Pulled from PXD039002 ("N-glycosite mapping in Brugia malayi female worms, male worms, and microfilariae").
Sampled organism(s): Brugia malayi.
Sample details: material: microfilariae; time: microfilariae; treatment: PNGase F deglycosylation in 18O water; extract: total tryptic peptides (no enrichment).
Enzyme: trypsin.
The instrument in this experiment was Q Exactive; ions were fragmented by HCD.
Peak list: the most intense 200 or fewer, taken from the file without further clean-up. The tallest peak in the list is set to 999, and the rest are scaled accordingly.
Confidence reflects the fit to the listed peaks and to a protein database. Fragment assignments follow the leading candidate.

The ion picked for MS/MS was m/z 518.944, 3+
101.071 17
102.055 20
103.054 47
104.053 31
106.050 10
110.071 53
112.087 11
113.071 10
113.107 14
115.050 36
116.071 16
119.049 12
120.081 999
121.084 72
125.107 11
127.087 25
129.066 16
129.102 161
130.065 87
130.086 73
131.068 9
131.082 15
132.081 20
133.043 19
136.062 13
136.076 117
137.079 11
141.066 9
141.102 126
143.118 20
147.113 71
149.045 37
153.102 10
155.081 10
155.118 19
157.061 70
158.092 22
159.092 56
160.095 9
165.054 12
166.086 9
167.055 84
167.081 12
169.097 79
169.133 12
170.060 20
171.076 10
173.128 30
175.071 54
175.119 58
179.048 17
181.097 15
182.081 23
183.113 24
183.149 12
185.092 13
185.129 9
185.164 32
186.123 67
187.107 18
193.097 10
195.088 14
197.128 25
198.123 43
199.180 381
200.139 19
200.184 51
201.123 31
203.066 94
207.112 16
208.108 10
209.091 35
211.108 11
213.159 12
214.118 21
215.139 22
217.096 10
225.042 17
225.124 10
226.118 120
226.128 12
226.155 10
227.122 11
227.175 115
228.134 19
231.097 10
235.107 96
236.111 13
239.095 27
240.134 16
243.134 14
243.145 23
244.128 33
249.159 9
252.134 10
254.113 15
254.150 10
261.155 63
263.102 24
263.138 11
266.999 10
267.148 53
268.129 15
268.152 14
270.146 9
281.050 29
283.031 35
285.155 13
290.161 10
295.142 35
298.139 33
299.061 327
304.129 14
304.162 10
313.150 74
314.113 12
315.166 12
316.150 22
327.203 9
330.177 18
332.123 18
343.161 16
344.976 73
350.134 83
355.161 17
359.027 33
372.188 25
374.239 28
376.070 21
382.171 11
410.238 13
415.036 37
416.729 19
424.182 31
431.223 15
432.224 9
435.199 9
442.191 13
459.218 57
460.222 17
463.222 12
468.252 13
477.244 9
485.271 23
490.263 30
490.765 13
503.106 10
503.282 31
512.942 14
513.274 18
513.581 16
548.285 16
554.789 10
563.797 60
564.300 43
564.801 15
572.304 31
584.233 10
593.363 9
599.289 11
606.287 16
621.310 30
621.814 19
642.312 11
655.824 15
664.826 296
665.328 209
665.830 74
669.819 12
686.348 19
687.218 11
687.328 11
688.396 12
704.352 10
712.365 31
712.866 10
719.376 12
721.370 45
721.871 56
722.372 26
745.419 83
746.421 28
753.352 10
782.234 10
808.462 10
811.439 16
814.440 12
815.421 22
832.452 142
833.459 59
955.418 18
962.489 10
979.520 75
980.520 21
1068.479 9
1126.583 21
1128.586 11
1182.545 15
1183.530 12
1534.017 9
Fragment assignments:
ion	m/z
y1+ +K	147.113
y2+ +N	261.155
y2++	131.082
y3+ +L	374.239
y4+ +E	503.282
y5+ +K[Carbamidomethyl]	688.396
y6+ +G	745.419
y7+ +S	832.452
y7++	416.729
y8+ +F	979.520
y8++	490.263
y9+ +F	1126.583
y9++	563.797
y10++ +D	621.310
y11++ +S	664.826
y12++ +L	721.370
b2+ +LL	227.175
y1-H2O+	129.102
y1-NH3+	130.086
y2-H2O+	243.145
y2-NH3+	244.128
y4-H2O+	485.271
y7-H2O+	814.440
y7-NH3+	815.421
y8-NH3+	962.489
y9-H2O++	554.789
y11-H2O++	655.824
y12-H2O++	712.365
a2+	199.180
precursor-H2O+++	512.942
int. LS-CO	173.128
int. SD-CO	175.071
int. LS-H2O	183.113
int. LN-CO	200.139
int. LS	201.123
int. SD	203.066
int. FS-CO	207.112
int. EL-CO	215.139
int. FS-H2O	217.096
int. EL-H2O	225.124
int. LN	228.134
int. FS	235.107
int. EL	243.134
int. DF	263.102
int. FF-CO	267.148
int. FF	295.142
int. LSD-H2O	298.139
int. K[Carbamidomethyl]E	315.166
int. LSD	316.150
int. SGK[Carbamidomethyl]	330.177
int. SDF-H2O	332.123
int. SDF	350.134
int. GK[Carbamidomethyl]E	372.188
int. SGK[Carbamidomethyl]E	459.218
int. FSGK[Carbamidomethyl]	477.244
Imm-E	102.055
Imm-F	120.081
Imm-F isotope	121.084
a2+ isotope	200.184
int. FS isotope	236.111
int. FF-CO isotope	268.152
int. SGK[Carbamidomethyl]E isotope	460.222
y8++ isotope	490.765
precursor-H2O+++ isotope	513.274
y9++ isotope	564.300
y9++ 2nd isotope	564.801
y10++ isotope	621.814
y11++ isotope	665.328
y11++ 2nd isotope	665.830
y12-H2O++ isotope	712.866
y12++ isotope	721.871
y12++ 2nd isotope	722.372
y6+ isotope	746.421
y7+ isotope	833.459
y8+ isotope	980.520
Putative IDs:
* LLSDFFSGK[Carbamidomethyl]ELNK (favoured)
Observed mass: 1553.810 Da